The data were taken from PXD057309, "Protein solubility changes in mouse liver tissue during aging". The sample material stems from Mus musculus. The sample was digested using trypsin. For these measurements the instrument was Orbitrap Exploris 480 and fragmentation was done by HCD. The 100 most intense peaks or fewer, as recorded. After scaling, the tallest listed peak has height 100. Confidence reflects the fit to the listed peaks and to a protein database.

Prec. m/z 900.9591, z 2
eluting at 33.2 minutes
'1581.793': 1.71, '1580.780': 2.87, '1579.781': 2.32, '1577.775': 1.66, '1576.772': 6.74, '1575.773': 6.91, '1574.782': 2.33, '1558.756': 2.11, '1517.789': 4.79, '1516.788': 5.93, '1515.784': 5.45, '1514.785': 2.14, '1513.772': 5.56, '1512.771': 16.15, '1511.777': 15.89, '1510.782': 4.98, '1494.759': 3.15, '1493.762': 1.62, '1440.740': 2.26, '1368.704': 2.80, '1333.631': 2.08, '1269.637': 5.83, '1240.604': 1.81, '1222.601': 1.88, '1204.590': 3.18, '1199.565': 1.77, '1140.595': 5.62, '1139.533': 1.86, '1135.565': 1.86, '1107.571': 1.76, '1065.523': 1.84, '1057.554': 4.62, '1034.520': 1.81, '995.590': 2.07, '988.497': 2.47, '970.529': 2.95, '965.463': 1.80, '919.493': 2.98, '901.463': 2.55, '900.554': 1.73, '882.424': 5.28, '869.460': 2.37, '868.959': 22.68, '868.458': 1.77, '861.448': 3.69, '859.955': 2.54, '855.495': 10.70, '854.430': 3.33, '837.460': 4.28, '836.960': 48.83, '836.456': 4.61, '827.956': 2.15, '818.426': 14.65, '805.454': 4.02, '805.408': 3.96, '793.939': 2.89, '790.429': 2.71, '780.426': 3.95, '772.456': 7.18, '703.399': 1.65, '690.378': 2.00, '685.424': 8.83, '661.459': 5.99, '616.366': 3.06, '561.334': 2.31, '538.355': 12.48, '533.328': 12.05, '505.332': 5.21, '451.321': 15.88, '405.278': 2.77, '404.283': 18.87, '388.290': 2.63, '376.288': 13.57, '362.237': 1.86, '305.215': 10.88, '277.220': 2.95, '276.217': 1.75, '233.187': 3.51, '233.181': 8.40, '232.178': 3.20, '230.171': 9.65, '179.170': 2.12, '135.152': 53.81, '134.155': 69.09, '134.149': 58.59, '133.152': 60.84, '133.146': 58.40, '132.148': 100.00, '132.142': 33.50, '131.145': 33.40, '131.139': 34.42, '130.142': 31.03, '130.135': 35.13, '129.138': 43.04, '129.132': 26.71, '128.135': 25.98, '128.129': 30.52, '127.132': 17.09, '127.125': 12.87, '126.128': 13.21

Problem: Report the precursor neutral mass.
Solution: Neutral mass: 1799.904 Da; formula: (m/z − 1.00728) × 2.

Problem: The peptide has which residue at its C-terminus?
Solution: Lysine (K)

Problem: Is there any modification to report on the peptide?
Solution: Yes. Reportable: a TMTpro tag on the N-terminus, oxidation on M3, oxidation on M6 and a TMTpro tag on K10.

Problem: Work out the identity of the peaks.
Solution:
451.321  y1
538.355  y2
685.424  y3
772.456  y4
919.493  y5
1034.520  y6
404.283  b1
533.328  b2
882.424  b5
855.495  y5-CH4SO
1057.554  y7-CH4SO
1204.590  y8-CH4SO
1333.631  y9-CH4SO
616.366  b3-CH4SO
703.399  b4-CH4SO
818.426  b5-CH4SO
965.463  b6-CH4SO
1199.565  b8-CH4SO
376.288  a1
505.332  a2
854.430  a5
868.959  precursor-CH4SO++
305.215  whole tag
126.128  reporter
127.125  reporter
127.132  reporter
128.129  reporter
128.135  reporter
129.132  reporter
129.138  reporter
130.135  reporter
130.142  reporter
131.139  reporter
131.145  reporter
132.142  reporter
132.148  reporter
133.146  reporter
133.152  reporter
134.149  reporter
134.155  reporter
135.152  reporter
869.460  precursor-CH4SO++ iso1

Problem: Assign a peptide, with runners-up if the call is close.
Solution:
  [TMTpro]-VEM[Oxidation]SDM[Oxidation]SFSK[TMTpro] - 0.99

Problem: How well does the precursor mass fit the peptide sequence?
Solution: We calculate m/z 900.9538, so the error is +5.9 ppm.

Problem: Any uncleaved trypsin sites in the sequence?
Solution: No, none.